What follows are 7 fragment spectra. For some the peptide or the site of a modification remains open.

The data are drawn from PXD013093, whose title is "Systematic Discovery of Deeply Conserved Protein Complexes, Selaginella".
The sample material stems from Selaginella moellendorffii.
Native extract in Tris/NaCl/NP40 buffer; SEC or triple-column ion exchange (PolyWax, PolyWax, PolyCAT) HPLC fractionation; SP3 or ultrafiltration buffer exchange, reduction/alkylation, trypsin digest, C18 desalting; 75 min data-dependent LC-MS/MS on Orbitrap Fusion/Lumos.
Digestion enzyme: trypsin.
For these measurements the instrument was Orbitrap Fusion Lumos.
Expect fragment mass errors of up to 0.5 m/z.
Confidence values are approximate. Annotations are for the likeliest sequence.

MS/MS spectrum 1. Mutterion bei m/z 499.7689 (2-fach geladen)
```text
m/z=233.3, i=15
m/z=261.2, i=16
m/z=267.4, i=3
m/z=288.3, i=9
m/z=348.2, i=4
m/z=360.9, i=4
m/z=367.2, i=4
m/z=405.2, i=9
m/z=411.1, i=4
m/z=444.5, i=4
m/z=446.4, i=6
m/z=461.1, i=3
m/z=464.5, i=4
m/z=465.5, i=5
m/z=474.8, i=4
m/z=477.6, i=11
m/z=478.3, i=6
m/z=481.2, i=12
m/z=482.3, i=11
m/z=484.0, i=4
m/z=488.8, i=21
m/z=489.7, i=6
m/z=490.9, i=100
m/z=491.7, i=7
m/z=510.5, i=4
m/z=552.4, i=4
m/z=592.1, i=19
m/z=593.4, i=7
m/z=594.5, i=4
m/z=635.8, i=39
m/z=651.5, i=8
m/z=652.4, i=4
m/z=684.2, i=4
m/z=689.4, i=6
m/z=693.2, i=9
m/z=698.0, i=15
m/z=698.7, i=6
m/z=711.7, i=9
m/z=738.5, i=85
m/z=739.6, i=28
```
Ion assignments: none
Peptide: no peptide assigned

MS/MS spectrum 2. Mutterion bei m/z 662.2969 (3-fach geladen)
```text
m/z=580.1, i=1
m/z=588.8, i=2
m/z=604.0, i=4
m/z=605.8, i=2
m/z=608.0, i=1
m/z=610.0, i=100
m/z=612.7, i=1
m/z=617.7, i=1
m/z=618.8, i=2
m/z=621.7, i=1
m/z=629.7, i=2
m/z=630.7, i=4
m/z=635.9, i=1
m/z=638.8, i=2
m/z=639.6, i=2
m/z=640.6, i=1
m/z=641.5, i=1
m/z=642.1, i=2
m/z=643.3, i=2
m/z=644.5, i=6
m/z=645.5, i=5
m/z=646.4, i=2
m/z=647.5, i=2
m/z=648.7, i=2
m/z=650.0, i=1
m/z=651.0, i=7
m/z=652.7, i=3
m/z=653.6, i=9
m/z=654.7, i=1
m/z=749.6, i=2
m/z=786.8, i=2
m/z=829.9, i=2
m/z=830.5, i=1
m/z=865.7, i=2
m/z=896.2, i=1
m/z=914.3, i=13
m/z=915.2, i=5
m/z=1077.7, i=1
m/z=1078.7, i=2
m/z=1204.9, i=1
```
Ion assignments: {"610.0": "b(12)-H2O²⁺ or y(16)³⁺", "638.8": "y(17)³⁺", "865.7": "y(15)²⁺", "914.3": "y(16)²⁺"}
Peptide: ASPASEDIHDNVEEEQSK
Confidence: 0.75
Also possible: other, 0.25

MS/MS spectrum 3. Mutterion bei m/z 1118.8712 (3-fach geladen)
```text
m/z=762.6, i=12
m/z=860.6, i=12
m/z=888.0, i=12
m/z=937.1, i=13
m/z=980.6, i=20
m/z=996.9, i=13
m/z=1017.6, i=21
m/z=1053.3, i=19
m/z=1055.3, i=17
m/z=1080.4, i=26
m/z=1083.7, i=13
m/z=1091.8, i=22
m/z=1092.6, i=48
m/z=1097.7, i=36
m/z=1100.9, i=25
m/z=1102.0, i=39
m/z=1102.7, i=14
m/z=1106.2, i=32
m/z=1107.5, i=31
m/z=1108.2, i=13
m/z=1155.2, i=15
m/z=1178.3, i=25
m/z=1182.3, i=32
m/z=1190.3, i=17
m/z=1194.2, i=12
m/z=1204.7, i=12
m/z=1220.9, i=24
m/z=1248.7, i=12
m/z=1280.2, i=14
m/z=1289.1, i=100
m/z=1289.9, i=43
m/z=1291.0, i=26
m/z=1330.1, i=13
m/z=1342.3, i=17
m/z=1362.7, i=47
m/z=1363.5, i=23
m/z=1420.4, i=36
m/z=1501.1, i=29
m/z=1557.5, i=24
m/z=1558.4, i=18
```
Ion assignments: none
Peptide: not identified

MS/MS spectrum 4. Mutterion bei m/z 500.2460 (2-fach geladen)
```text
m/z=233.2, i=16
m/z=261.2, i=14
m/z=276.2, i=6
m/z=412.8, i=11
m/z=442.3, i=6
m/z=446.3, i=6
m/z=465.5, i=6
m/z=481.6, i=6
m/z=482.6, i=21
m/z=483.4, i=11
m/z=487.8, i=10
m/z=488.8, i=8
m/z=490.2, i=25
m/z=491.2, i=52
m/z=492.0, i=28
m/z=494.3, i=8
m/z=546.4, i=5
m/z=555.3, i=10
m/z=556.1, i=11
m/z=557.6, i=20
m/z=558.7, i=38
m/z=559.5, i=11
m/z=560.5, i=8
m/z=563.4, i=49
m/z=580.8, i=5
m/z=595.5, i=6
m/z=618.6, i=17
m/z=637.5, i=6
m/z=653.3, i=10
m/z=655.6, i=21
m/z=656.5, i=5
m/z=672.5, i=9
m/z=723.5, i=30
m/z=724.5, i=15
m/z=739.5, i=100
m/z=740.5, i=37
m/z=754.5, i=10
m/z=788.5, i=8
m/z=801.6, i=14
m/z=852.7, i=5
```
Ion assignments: {"233.2": "a(2)", "261.2": "b(2)", "491.2": "parent-H2O²⁺", "595.5": "y(5)", "739.5": "y(7)", "740.5": "y(7) isotope", "754.5": "b(7)", "852.7": "y(8)"}
Peptide: FLGSSM(+15.99)DVK
Confidence: 0.40
Also possible: other, 0.60

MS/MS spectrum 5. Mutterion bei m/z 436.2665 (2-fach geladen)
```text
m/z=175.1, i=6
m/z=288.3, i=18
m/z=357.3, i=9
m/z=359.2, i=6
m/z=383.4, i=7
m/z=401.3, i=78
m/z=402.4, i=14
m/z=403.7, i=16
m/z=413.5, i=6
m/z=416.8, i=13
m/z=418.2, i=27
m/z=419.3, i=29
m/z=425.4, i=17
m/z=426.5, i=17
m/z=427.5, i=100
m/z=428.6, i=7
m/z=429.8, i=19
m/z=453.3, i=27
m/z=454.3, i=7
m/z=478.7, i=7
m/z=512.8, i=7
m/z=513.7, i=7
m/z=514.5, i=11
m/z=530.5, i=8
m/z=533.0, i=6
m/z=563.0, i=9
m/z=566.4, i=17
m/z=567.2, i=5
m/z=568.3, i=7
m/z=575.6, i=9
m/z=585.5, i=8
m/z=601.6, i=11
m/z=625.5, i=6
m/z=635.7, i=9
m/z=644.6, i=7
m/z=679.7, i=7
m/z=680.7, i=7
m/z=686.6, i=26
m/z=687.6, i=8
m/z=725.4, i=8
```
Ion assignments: none
Peptide: unidentified

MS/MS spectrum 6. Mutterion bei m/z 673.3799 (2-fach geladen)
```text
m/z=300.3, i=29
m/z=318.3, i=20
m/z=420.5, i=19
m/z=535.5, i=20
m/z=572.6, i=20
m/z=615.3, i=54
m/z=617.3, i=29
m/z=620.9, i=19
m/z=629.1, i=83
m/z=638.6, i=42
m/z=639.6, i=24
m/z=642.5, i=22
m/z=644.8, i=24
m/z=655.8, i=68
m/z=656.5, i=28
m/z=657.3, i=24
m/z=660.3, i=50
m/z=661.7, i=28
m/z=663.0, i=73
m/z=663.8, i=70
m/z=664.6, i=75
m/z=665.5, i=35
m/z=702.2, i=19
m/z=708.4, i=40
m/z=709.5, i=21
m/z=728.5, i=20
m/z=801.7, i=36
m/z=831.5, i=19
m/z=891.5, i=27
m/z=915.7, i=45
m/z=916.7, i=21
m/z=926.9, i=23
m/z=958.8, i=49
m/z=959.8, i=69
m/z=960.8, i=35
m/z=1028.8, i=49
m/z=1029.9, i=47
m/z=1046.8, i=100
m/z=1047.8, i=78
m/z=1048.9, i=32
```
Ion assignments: none
Peptide: unknown

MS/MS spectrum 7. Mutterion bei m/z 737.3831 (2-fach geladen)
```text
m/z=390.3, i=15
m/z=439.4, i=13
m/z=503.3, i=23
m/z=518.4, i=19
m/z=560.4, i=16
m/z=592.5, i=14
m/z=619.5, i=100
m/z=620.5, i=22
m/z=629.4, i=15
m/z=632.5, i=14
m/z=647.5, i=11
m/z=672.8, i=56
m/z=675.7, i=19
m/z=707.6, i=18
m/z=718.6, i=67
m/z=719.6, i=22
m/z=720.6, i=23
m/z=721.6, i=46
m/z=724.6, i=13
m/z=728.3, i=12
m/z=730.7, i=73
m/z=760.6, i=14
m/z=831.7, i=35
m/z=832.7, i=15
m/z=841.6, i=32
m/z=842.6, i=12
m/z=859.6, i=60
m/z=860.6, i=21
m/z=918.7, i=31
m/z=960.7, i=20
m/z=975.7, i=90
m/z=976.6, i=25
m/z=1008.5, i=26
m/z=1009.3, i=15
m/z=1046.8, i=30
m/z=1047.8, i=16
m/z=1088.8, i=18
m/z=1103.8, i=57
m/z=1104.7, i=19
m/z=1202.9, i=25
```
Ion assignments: none
Peptide: none found